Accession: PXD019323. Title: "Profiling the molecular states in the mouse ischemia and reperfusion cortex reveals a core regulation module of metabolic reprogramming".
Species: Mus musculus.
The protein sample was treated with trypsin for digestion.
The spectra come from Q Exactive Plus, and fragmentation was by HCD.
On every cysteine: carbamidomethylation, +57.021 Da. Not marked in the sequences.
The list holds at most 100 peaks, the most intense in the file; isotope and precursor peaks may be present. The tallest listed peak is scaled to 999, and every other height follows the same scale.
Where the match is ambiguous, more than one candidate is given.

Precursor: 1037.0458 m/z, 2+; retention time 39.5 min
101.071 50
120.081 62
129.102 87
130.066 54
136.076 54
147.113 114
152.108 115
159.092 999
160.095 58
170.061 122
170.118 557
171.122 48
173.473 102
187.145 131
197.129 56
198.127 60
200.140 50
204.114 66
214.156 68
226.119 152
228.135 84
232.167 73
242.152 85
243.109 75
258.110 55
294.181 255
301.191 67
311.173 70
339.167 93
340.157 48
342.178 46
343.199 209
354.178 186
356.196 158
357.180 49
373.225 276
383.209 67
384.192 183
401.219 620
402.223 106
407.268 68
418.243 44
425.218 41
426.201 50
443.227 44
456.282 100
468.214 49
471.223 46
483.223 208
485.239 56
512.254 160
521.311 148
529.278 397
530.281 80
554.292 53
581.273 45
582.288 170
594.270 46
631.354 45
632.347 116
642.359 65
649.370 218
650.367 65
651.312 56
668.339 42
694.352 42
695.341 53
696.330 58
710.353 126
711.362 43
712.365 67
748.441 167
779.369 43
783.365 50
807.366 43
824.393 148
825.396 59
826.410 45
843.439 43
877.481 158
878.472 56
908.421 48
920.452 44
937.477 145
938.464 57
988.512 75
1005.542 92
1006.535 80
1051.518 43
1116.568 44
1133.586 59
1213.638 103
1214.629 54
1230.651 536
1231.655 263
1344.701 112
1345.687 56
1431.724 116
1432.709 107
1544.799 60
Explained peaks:
y1 147.113
y2 294.181
y3 407.268
y4 521.311
y5 649.370
y6 748.441
y7 877.481
y8 1005.542
y9 1133.586
y10 1230.651
y11 1344.701
y12 1431.724
y13 1544.799
b2 401.219
b3 529.278
b4 642.359
b6 843.439
y1-H2O 129.102
y5-NH3 632.347
y8-NH3 988.512
y9-NH3 1116.568
y10-NH3 1213.638
b2-H2O 383.209
b2-NH3 384.192
b3-NH3 512.254
b5-NH3 712.365
b8-NH3 1051.518
a2 373.225
int(VQ-CO) 200.140
int(QL-CO) 214.156
int(PQ) 226.119
int(VQ) 228.135
int(QL) 242.152
int(QN) 243.109
int(QE) 258.110
int(QEV-H2O) 339.167
int(VQN) 342.178
int(K(hib)Q) 343.199
int(PQQ) 354.178
int(QNI) 356.196
int(QEV) 357.180
int(QLSN) 443.227
int(K(hib)QL) 456.282
int(EVQN) 471.223
int(PQQE) 483.223
int(QQEV) 485.239
int(PQQEV) 582.288
int(PQQEVQ) 710.353
immonium Q 101.071
immonium F 120.081
immonium W 159.092
immonium W iso1 160.095
b2 iso1 402.223
b3 iso1 530.281
int(PQQEVQ) iso1 711.362
y10 iso1 1231.655
Candidates: {"WK(hib)QLSNPQQEVQNIFK": "strong, 90%"}
Mods: hydroxyisobutyrylation on K2 | Precursor mass error: +3.8 ppm | Intensity explained: 71% | Bonds covered: 14 of 15 | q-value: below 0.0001 | Protein's organism: Mus musculus | Observed mass: 2072.077 Da | Order taken from the database: W1-K2